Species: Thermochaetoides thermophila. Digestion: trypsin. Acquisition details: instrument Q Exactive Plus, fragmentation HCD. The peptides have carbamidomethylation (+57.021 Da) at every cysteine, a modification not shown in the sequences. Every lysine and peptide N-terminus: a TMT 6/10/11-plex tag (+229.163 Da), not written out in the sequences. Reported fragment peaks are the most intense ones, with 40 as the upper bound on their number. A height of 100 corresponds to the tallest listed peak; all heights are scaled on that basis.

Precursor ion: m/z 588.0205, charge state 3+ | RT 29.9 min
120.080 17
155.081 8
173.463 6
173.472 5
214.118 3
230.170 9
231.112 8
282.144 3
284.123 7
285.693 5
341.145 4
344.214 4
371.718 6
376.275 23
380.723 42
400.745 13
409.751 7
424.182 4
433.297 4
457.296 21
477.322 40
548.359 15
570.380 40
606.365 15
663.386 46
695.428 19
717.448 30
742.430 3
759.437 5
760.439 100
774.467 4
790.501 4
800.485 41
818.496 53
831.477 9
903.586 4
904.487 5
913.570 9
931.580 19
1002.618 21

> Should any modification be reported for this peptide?
No, nothing to report.

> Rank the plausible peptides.
NLIFTLAPGETK, 99%

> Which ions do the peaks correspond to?
F immonium at 120.080; PG internal at 155.081; intact tag at 230.170; PGE internal at 284.123; b1 at 344.214; y5-H2O++ at 371.718; y1 at 376.275; y5++ at 380.723; b2 at 457.296; y2 at 477.322; b3 at 570.380; y3 at 606.365; y4 at 663.386; b4 at 717.448; y5-H2O at 742.430; y5 at 760.439; a5 at 790.501; b5-H2O at 800.485; b5 at 818.496; y6 at 831.477; a6 at 903.586; b6-H2O at 913.570; b6 at 931.580; b7 at 1002.618

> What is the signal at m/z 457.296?
The ion b2 gives the peak at m/z 457.296; it corresponds to the first 2 residues (NL), charge 1+.

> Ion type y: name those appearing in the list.
y1, y2, y3, y4, y5 and y6.

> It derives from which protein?
Allergen Asp f 4 (CTHT_0055620, G0SC22, Chaetomium thermophilum), residues 172 to 183.

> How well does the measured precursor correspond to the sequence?
m/z calculated: 588.0220. Resulting error: -2.6 ppm.